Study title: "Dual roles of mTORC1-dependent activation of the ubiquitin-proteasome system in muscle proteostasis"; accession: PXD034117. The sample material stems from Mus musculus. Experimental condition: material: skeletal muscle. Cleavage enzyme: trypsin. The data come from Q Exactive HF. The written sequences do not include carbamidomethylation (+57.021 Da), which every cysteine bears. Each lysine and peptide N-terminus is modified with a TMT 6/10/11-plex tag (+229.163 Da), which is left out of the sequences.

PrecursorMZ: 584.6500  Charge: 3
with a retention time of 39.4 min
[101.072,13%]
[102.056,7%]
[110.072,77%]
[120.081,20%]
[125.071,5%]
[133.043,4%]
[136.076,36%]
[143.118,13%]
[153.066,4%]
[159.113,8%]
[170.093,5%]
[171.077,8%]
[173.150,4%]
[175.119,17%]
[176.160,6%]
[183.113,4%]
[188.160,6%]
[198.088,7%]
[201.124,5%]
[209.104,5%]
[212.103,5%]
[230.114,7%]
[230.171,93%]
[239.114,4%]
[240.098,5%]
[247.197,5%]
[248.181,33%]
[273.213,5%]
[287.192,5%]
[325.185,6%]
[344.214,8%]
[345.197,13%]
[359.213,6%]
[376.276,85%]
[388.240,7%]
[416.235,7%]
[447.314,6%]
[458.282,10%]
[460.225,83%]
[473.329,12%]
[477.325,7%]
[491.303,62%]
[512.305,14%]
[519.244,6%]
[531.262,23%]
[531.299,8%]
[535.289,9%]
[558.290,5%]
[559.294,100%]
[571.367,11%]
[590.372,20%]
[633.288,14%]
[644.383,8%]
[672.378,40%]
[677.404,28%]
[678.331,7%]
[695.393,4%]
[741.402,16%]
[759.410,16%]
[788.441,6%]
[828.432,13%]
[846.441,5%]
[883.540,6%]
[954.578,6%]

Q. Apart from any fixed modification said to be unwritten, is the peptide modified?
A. No, there is none to report.

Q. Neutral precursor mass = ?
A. Neutral mass: 1750.928 Da; formula: (m/z − 1.00728) × 3.

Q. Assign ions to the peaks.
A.
376.276 → y1
491.303 → y2
590.372 → y3
677.404 → y4
345.197 → b1
460.225 → b2
559.294 → b3
672.378 → b4
759.410 → b5
846.441 → b6
788.441 → y5-NH3
741.402 → b5-H2O
828.432 → b6-H2O
531.299 → a3
644.383 → a4
183.113 → internal-IS-H2O
201.124 → internal-IS
212.103 → internal-TQ-H2O
230.114 → internal-TQ
101.072 → Q immonium
230.171 → whole tag

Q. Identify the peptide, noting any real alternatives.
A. DDVISSTQSVDK [high]

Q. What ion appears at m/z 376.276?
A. mz=376.276; ion=y1; description=the last residue (K), charge 1+

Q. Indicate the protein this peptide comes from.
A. Xin actin-binding repeat-containing protein 2 (Xirp2, Q4U4S6), residues 1878 to 1889.

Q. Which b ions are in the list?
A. b1, b2, b3, b4, b5 and b6.